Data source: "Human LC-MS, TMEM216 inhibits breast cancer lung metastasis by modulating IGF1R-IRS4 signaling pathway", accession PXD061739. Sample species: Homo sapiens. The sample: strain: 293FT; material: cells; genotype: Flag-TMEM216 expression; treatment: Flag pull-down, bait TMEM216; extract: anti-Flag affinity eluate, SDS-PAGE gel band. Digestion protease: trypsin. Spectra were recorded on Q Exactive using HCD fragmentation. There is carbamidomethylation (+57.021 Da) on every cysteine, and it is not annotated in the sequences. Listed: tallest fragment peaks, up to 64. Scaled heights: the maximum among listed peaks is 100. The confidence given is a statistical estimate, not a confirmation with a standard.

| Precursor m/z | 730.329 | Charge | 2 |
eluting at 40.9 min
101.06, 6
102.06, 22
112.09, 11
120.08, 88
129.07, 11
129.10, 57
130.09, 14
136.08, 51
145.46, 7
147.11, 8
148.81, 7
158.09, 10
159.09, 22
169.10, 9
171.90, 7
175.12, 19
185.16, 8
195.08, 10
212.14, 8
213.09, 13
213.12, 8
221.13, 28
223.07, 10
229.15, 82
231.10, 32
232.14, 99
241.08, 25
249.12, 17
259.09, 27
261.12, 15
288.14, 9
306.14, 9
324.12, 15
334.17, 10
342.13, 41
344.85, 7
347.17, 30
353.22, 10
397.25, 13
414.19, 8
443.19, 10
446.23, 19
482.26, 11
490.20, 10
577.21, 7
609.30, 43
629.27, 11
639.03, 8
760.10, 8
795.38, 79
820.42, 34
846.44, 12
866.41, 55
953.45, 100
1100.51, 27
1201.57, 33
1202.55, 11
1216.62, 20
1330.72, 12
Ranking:
1. EETFSAWYVDGR - 0.99
Mods: none
Calculated monoisotopic mass: 1458.6416 Da
Cleavages seen: 10 of 11
Protein match: Sodium-coupled neutral amino acid symporter 1 (SLC38A1, Q9H2H9)
Location: 184-195
Residues whose order the peaks leave open: none
Assignments: 175.12 is y1, 232.14 is y2, 347.17 is y3, 446.23 is y4, 609.30 is y5, 795.38 is y6, 866.41 is y7, 953.45 is y8, 1100.51 is y9, 1201.57 is y10, 259.09 is b2, 158.09 is y1-NH3, 241.08 is b2-H2O, 342.13 is b3-H2O, 102.06 is a1, 231.10 is a2, 221.13 is internal-TF-CO, 249.12 is internal-TF, 306.14 is internal-FSA, 112.09 is immonium R-NH3, 120.08 is immonium F, 136.08 is immonium Y, 159.09 is immonium W